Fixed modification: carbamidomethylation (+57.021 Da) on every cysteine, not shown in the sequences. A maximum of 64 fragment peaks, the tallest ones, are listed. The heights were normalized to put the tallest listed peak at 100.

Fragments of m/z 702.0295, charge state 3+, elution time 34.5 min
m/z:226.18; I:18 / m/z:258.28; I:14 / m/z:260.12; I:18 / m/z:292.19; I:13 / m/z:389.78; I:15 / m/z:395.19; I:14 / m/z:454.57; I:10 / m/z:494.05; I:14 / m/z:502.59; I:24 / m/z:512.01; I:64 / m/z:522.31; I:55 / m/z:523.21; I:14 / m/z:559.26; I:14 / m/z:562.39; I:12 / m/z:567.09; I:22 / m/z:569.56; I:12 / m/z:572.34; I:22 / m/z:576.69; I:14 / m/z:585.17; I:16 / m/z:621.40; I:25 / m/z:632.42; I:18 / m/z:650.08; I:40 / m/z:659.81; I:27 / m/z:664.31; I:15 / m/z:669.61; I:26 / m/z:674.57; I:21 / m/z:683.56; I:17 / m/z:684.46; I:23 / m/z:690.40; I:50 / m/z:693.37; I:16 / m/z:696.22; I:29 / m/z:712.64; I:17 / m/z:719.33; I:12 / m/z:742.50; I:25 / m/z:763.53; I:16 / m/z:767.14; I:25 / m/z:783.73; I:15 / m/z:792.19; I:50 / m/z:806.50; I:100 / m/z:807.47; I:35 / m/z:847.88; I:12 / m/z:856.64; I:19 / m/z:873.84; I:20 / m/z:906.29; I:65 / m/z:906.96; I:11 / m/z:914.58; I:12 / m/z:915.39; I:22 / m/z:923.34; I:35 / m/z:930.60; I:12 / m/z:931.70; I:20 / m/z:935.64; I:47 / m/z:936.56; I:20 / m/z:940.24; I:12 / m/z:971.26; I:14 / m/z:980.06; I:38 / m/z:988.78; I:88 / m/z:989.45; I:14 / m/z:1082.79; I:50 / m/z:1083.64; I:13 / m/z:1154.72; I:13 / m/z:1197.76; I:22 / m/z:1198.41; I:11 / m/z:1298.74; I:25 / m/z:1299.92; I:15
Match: KPGSTTPHTDFEGQVYVLK
Confidence in the match: 99%
Monoisotopic mass: 2103.0637 Da
Error: +1.4 ppm
Matched intensity: 53%
Bond coverage: 10 of 18
From protein: Elongation factor Tu (tuf, U1G9Y4)
Location: 298-316
Specificity: one end was not made by the enzyme
Order not fixed by the main ion series: G3-T6, P7-T9, E12-Q14, L18-K19
Peaks accounted for:
y7 or b8: 806.50
y18 2+: 988.78
b10 2+ or y13 3+: 512.01
y4: 522.31
y9: 1082.79
b15 2+: 792.19
y8: 935.64
y11 2+ or b12 2+: 650.08
b17 2+: 923.34
prec-H2O 3+: 696.22
b7 or b13-H2O 2+: 669.61
y5: 621.40
b14 2+: 742.50
y13 2+: 767.14
y11 or b12: 1298.74
y10: 1197.76
b6: 572.34
b16 2+: 873.84
y8 isotope: 936.56
y2: 260.12
b2: 226.18
y4 isotope: 523.21
y9 isotope: 1083.64
y17 2+: 940.24
b9 2+: 454.57

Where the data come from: organism=Cutibacterium granulosum DSM 20700. Protease for the digest: trypsin. The fragmentation method was CID, and the measurements were made on Orbitrap Fusion Lumos. The fragment scans are low resolution (about ±0.5 m/z).